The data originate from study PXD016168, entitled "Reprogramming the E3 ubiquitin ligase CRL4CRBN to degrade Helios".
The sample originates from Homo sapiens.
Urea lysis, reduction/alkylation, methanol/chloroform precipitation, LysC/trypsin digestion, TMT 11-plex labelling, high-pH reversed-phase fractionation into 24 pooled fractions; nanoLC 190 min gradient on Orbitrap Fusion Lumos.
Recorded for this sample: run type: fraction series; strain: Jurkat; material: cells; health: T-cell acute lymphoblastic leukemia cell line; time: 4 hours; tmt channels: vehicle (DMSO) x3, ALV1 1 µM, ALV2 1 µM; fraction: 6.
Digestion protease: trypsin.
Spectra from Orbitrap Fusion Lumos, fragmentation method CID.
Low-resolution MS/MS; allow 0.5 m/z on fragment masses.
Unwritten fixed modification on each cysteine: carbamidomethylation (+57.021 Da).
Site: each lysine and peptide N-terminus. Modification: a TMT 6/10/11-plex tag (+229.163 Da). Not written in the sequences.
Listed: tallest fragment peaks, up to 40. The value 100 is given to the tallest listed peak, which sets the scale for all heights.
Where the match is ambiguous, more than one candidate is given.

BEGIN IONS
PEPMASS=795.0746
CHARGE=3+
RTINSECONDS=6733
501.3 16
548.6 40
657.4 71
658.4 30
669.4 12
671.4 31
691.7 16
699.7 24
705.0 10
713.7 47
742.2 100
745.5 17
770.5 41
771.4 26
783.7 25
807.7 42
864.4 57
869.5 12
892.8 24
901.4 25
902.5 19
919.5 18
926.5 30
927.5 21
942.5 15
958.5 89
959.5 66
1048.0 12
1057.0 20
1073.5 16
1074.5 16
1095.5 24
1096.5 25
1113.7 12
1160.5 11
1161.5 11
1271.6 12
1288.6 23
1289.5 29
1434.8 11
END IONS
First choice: YLYEAGFSQHGMIGVTQPR, probability 0.99
Chemical formula: C105[13C]4H164N27[15N]O30S
Calculated mass: 2382.1993 Da
Error: +1.1 ppm
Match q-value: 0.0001
Annotated peaks: 742.2 (b11++), 958.5 (y9), 657.4 (y6), 959.5 (y9 isotope), 713.7 (b10++), 807.7 (b12++), 770.5 (y7), 548.6 (y10++), 926.5 (b6), 658.4 (y6 isotope), 771.4 (y7 isotope), 901.4 (y8), 1096.5 (b18-NH3++ or b18-H2O++), 892.8 (b14++), 1095.5 (y10), 1288.6 (b9), 927.5 (b6 isotope), 1057.0 (b17++), 1073.5 (b7), 501.3 (y4), 869.5 (b5), 1271.6 (b9-NH3), 669.4 (b3), 1160.5 (b8)